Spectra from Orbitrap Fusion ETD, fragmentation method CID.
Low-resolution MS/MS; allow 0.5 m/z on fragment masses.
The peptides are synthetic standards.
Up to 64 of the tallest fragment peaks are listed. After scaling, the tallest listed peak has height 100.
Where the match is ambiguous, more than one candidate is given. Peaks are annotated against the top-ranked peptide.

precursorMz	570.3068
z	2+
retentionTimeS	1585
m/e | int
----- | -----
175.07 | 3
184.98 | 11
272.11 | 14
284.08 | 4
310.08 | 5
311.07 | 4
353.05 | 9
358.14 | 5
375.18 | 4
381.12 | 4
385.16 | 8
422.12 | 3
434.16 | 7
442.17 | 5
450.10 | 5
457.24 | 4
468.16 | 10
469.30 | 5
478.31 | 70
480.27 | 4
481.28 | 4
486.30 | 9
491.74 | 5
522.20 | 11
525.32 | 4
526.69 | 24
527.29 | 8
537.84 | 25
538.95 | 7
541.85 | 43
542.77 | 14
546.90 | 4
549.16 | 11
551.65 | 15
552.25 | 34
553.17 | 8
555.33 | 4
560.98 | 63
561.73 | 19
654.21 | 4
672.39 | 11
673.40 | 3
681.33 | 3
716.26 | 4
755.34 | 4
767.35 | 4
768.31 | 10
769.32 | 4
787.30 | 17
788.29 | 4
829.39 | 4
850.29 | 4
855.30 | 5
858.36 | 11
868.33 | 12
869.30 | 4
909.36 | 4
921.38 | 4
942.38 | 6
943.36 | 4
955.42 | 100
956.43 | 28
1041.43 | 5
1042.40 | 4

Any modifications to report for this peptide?
No modification to report.

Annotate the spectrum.
175.07 = y1+, 184.98 = b2+, 272.11 = y2+, 353.05 = b4+, 385.16 = y3+, 450.10 = b5-H2O+, 468.16 = b5+, 478.31 = y9++, 486.30 = y4+, 526.69 = y10++, 549.16 = b6-H2O+, 560.98 = precursor-H2O++, 654.21 = b7+, 672.39 = y6+, 673.40 = y6+ isotope, 755.34 = b8+, 787.30 = y7+, 788.29 = y7+ isotope, 850.29 = b9-H2O+, 858.36 = y8+, 868.33 = b9+, 869.30 = b9+ isotope, 955.42 = y9+, 956.43 = y9+ isotope

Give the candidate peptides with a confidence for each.
SPPADVSTLPR (confident, 99%)

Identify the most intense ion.
The peak at m/z 955.42 belongs to y9+, i.e. the last 9 residues (PADVSTLPR), charge 1+.

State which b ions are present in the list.
b2, b4, b5, b7, b8 and b9.

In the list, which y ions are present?
y1, y2, y3, y4, y6, y7, y8, y9 and y10.

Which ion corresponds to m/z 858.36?
m/z 858.36 is assigned as y8+, that is, the last 8 residues (ADVSTLPR), charge 1+.